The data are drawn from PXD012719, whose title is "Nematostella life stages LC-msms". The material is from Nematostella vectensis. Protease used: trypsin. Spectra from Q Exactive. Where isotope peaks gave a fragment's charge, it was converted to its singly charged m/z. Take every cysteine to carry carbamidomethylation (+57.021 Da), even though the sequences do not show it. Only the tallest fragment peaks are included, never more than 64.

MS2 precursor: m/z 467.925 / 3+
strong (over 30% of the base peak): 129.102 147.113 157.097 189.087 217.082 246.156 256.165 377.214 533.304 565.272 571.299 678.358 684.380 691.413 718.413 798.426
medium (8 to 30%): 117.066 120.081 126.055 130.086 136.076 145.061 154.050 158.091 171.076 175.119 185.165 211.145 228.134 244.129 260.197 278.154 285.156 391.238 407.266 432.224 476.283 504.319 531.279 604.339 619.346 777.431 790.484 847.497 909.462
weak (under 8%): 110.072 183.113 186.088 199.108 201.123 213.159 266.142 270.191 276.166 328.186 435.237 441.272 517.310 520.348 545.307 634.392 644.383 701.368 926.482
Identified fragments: {"175.119": "y_1", "276.166": "y_2", "377.214": "y_3", "476.283": "y_4", "533.304": "y_5", "604.339": "y_6", "270.191": "b_2", "571.299": "b_4", "684.380": "b_5", "798.426": "b_6", "435.237": "b_7(2+)", "926.482": "b_8", "158.091": "y_1-NH3", "909.462": "b_8-NH3", "228.134": "internal AGV"}
Top hit: RLWDLNAGVTTR, 0.99
PTMs: none
Formula: C61H100N20O18
Explained intensity: 31%
Bonds covered: 9 of 11
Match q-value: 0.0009
Organism: Nematostella vectensis
Measured neutral mass: 1400.753 Da
Cleavage: one end was not made by the enzyme